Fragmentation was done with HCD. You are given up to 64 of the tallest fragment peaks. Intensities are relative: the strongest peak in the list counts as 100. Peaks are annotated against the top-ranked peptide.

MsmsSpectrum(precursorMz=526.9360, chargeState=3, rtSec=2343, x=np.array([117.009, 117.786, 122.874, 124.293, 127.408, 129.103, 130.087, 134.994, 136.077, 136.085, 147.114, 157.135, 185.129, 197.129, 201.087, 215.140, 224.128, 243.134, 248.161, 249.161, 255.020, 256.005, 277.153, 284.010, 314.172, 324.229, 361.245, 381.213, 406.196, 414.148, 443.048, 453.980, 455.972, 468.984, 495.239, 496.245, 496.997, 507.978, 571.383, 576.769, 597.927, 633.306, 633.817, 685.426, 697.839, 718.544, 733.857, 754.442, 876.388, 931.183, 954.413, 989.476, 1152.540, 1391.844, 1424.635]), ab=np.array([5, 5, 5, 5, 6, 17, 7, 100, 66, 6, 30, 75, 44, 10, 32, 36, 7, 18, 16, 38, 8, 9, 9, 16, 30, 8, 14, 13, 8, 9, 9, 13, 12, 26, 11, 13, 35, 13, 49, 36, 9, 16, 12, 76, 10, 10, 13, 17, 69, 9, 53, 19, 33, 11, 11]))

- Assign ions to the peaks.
  a2 157.14, y7 876.39, immonium Y 136.08, b2 185.13, y9++ 576.77, y9 1152.54, y1 147.11, b3 314.17, y8 989.48, y1-H2O 129.10, y5 633.31, y4 496.25, y3 381.21, y8++ 495.24, y11++ 697.84, ELY internal 406.20, y1-NH3 130.09

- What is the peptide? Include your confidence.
  1. LAELYINEHDYAK 0.99

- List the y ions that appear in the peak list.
  y1, y3, y4, y5, y7, y8, y9 and y11.

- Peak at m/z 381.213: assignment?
  The signal at m/z 381.213 corresponds to y3, namely the last 3 residues (YAK), charge 1+.

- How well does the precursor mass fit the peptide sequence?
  +8.6 ppm, based on a calculated m/z of 526.9315.

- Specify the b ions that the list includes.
  b2 and b3.